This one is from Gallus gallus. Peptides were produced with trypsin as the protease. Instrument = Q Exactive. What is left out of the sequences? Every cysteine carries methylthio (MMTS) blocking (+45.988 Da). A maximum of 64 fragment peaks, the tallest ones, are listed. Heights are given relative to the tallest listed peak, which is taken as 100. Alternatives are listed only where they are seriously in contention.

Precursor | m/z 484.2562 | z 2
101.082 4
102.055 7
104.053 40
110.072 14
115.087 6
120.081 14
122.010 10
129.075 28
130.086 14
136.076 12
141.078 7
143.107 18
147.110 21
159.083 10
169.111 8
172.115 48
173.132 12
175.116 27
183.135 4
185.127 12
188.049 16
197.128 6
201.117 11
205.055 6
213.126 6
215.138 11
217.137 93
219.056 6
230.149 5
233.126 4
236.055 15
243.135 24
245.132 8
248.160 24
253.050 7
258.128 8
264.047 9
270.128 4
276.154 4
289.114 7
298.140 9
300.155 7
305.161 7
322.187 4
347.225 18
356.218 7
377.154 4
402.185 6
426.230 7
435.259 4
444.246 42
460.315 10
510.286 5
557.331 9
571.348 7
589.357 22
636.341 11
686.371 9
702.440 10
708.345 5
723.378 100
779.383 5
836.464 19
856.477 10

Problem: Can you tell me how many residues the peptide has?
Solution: Length: 8 residues.

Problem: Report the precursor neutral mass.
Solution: It comes to 966.498 Da, via (m/z − 1.00728) × 2.

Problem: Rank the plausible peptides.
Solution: MISSNIFR (prob. 0.98)

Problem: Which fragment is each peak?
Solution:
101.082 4 unassigned
102.055 7 unassigned
104.053 40 immonium M
110.072 14 unassigned
115.087 6 unassigned
120.081 14 immonium F
122.010 10 unassigned
129.075 28 unassigned
130.086 14 unassigned
136.076 12 unassigned
141.078 7 unassigned
143.107 18 unassigned
147.110 21 unassigned
159.083 10 unassigned
169.111 8 unassigned
172.115 48 unassigned
173.132 12 unassigned
175.116 27 y1
183.135 4 unassigned
185.127 12 unassigned
188.049 16 unassigned
197.128 6 unassigned
201.117 11 unassigned
205.055 6 unassigned
213.126 6 unassigned
215.138 11 unassigned
217.137 93 a2
219.056 6 unassigned
230.149 5 unassigned
233.126 4 unassigned
236.055 15 unassigned
243.135 24 unassigned
245.132 8 b2
248.160 24 unassigned
253.050 7 unassigned
258.128 8 unassigned
264.047 9 unassigned
270.128 4 unassigned
276.154 4 unassigned
289.114 7 int SSN
298.140 9 unassigned
300.155 7 unassigned
305.161 7 y2-17
322.187 4 y2
347.225 18 unassigned
356.218 7 unassigned
377.154 4 unassigned
402.185 6 unassigned
426.230 7 unassigned
435.259 4 unassigned
444.246 42 unassigned
460.315 10 unassigned
510.286 5 unassigned
557.331 9 unassigned
571.348 7 unassigned
589.357 22 unassigned
636.341 11 y5
686.371 9 unassigned
702.440 10 unassigned
708.345 5 unassigned
723.378 100 y6
779.383 5 unassigned
836.464 19 y7
856.477 10 unassigned

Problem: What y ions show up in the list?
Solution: y1, y2, y5, y6 and y7.